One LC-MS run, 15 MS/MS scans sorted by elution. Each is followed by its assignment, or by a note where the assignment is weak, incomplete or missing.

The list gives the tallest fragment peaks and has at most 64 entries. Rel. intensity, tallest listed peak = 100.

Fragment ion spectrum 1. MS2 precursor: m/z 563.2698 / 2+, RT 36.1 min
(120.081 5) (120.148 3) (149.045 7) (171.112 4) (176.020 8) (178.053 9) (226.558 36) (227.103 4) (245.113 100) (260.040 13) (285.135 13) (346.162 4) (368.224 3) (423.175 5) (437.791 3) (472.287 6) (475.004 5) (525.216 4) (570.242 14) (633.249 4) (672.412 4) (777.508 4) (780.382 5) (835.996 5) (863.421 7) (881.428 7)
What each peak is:
- 120.081: Imm-F
- 227.103: y2-H2O
- 245.113: y2
- 285.135: b2
- 346.162: y3
- 423.175: HNGN internal
- 570.242: b5
- 780.382: b7
- 863.421: b8-H2O
- 881.428: b8
Potential peptides:
- FHNGNPLTPE [strong, 85%]
Monoisotopic mass: 1124.5251 Da; Precursor neutral mass: 1124.525 Da; Cleavage: one end was not made by the enzyme

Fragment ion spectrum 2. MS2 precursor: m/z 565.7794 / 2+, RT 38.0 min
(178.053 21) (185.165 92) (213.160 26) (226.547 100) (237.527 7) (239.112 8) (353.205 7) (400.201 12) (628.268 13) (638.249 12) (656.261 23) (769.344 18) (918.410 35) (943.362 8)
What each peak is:
- 185.165: a2
- 213.160: b2
- 239.112: TH internal
- 400.201: y3
- 918.410: y9
Potential peptides:
- IVSGGTDTHLM [weak, 55%]
Precursor neutral mass: 1129.544 Da

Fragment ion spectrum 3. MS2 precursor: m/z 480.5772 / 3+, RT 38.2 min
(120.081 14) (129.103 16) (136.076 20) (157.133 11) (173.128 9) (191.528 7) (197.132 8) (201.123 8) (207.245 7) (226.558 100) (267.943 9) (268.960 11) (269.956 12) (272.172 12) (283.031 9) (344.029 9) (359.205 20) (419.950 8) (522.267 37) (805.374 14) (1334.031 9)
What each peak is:
- 120.081: Imm-F
- 136.076: Imm-Y
- 272.172: y2
- 359.205: y3
- 522.267: y4
- 805.374: b7
Potential peptides:
- FEKGEVDIYSPR [strong, 90%]
Monoisotopic mass: 1438.7092 Da; Precursor neutral mass: 1438.710 Da; Cleavage: one end was not made by the enzyme

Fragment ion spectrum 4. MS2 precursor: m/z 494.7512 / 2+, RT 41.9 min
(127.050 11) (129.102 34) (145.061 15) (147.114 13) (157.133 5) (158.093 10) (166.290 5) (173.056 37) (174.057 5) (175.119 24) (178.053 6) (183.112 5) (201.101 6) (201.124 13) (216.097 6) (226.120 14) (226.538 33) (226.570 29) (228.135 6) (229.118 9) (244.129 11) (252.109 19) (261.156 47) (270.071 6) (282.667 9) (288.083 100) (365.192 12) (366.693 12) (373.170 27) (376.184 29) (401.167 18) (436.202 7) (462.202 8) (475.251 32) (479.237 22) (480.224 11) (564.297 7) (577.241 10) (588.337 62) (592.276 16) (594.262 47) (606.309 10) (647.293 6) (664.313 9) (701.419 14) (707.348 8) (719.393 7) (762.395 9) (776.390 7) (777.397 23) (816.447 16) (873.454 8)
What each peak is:
- 129.102: y1-H2O
- 145.061: a2
- 147.114: y1
- 173.056: b2
- 201.124: DI-CO internal
- 229.118: DI internal
- 244.129: y2-NH3
- 261.156: y2
- 270.071: b3-H2O
- 288.083: b3
- 373.170: a4
- 376.184: y3
- 401.167: b4
- 475.251: y4
- 588.337: y5
- 701.419: y6
- 816.447: y7
Potential peptides:
- N(deam)GDILVDNK [very strong, 98%]
Monoisotopic mass: 987.4873 Da; Precursor neutral mass: 987.488 Da

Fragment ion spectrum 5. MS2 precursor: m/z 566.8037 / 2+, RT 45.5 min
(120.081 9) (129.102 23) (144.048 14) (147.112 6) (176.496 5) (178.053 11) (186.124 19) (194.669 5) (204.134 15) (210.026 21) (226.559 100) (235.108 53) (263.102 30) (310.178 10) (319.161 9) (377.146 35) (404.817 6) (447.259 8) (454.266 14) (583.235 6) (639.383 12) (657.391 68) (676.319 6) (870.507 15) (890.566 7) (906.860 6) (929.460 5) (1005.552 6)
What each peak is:
- 120.081: Imm-F
- 129.102: y1-H2O
- 147.112: y1
- 186.124: y2-H2O
- 204.134: y2
- 235.108: a2
- 263.102: b2
- 319.161: y3
- 377.146: b3
- 447.259: y4
- 454.266: PLKD internal
- 639.383: y6-H2O
- 657.391: y6
- 870.507: y8
- 929.460: b8
Potential peptides:
- DFNVPLKDGK [very strong, 99%]
Monoisotopic mass: 1131.5924 Da; Precursor neutral mass: 1131.593 Da; Cleavage: one end was not made by the enzyme

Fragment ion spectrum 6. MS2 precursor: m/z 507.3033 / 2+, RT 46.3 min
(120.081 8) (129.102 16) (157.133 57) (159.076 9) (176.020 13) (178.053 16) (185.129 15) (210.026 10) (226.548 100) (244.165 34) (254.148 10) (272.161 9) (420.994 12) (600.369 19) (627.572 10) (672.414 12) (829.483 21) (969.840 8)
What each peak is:
- 129.102: y1-H2O
- 157.133: a2
- 159.076: SA internal
- 185.129: b2
- 244.165: y2
- 254.148: b3-H2O
- 272.161: b3
- 600.369: y6
- 829.483: y9
Potential peptides:
- ALSAAGISVPK [strong, 90%]
Monoisotopic mass: 1012.5917 Da; Precursor neutral mass: 1012.592 Da; Cleavage: one end was not made by the enzyme

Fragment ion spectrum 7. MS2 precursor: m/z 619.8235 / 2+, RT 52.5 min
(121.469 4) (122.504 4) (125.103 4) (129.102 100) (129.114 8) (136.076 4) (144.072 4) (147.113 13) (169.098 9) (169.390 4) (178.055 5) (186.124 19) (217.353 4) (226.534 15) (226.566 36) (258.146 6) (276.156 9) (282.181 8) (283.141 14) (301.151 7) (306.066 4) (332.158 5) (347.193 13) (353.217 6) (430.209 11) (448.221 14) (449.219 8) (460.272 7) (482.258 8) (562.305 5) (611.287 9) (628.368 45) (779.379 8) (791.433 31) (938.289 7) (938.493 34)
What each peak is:
- 129.102: y1-H2O
- 136.076: Imm-Y
- 147.113: y1
- 169.098: PA internal
- 186.124: GK internal
- 258.146: y2-H2O
- 276.156: y2
- 282.181: PAL internal
- 283.141: b3-H2O
- 301.151: b3
- 347.193: y3
- 353.217: PALA internal
- 430.209: b4-H2O
- 448.221: b4
- 460.272: y4
- 482.258: b9²⁺
- 562.305: y10²⁺
- 611.287: b5
- 628.368: y6
- 779.379: b7
- 791.433: y7
- 938.493: y8
Potential peptides:
- DGKFYPALAEK [very strong, 99%]
Monoisotopic mass: 1237.6343 Da; Precursor neutral mass: 1237.632 Da; Cleavage: one end was not made by the enzyme

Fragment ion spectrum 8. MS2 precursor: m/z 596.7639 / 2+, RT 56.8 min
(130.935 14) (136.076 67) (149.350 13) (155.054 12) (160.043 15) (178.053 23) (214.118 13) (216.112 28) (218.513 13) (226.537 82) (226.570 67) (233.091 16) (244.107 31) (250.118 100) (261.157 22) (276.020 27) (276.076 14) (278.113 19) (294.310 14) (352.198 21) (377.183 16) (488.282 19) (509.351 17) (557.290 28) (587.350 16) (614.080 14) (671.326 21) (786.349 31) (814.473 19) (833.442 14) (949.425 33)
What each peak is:
- 136.076: Imm-Y
- 216.112: a2
- 244.107: b2
- 557.290: y5
- 671.326: y6
- 786.349: y7
- 949.425: y8
Potential peptides:
- GWYDNPMRPG [strong, 85%]
Monoisotopic mass: 1191.5131 Da; Precursor neutral mass: 1191.513 Da; Cleavage: one end was not made by the enzyme

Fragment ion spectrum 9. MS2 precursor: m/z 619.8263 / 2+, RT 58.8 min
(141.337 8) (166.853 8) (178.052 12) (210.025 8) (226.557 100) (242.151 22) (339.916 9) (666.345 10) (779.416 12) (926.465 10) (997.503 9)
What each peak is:
- 242.151: b3
- 666.345: y5
- 926.465: y7
- 997.503: y8
Potential peptides:
- GALAM(ox)IYNIEK [strong, 90%]
Monoisotopic mass: 1237.6377 Da; Precursor neutral mass: 1237.638 Da; Cleavage: one end was not made by the enzyme

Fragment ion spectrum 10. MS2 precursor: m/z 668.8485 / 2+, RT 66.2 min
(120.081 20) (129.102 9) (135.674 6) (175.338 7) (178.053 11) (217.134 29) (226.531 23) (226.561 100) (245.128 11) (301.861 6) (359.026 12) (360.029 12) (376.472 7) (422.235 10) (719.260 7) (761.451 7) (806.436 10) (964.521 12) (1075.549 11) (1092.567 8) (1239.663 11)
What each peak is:
- 120.081: Imm-F
- 129.102: y1-H2O
- 217.134: a2
- 245.128: b2
- 422.235: y4
- 806.436: y8
- 964.521: y10
- 1075.549: y11-NH3
- 1092.567: y11
Potential peptides:
- PFQGTALAEFAGK [strong, 90%]
Monoisotopic mass: 1335.6823 Da; Precursor neutral mass: 1335.682 Da; Cleavage: one end was not made by the enzyme

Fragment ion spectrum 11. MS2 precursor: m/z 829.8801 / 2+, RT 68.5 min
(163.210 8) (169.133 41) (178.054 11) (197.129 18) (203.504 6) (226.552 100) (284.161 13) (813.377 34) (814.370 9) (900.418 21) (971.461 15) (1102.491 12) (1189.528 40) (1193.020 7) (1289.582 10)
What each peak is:
- 284.161: SPV internal
- 813.377: y6
- 900.418: y7
- 971.461: y8
- 1102.491: y9
- 1189.528: y10
Potential peptides:
- WSPVSMASPYYNEK [strong, 90%]
Monoisotopic mass: 1657.7446 Da; Precursor neutral mass: 1657.746 Da; Cleavage: one end was not made by the enzyme

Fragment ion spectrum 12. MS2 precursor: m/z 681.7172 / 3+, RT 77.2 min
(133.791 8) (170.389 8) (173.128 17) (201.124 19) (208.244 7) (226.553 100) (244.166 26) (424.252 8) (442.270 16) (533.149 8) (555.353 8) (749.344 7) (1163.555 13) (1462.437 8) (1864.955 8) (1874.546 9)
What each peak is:
- 173.128: a2
- 201.124: b2
- 244.166: y2
- 424.252: y4-H2O
- 442.270: y4
- 555.353: y5
- 1163.555: b10
Potential peptides:
- TVLKDYNDVDIVLIPTPK [strong, 90%]
Monoisotopic mass: 2042.1300 Da; Precursor neutral mass: 2042.130 Da; Cleavage: one end was not made by the enzyme

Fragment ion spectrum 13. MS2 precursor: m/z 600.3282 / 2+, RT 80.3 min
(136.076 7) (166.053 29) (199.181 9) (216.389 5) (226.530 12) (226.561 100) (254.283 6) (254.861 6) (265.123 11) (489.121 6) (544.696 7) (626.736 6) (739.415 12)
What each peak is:
- 166.053: y1
- 199.181: a2
- 265.123: y2
- 739.415: b6
Potential peptides:
- ILEVHFPVVM(ox) [strong, 85%]
Monoisotopic mass: 1198.6420 Da; Precursor neutral mass: 1198.642 Da; Cleavage: one end was not made by the enzyme

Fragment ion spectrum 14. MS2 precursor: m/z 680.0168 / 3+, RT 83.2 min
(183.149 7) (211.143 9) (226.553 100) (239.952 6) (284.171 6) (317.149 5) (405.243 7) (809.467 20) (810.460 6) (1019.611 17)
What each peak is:
- 284.171: y2
- 405.243: y7²⁺
- 809.467: y7
- 1019.611: y9
Potential peptides:
- ATNETEELMPLPIMLAHK [weak, 60%]
Precursor neutral mass: 2037.029 Da

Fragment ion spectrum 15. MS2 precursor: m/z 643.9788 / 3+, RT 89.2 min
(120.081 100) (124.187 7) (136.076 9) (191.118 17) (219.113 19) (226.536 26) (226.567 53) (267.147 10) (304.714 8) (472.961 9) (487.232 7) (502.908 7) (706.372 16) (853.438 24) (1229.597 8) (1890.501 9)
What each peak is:
- 120.081: Imm-F
- 136.076: Imm-Y
- 191.118: a2
- 219.113: b2
- 706.372: y7
- 853.438: y8
- 1229.597: y12
Potential peptides:
- FAFFGMGGYVFGTDKTGK [weak, 60%]
Precursor neutral mass: 1928.915 Da

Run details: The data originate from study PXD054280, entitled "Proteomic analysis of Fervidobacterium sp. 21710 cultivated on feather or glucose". The sample: organism: Fervidobacterium sp; strain: DSM 21710; genome: CP126500. The digesting enzyme was trypsin. The data come from Orbitrap Exploris 480.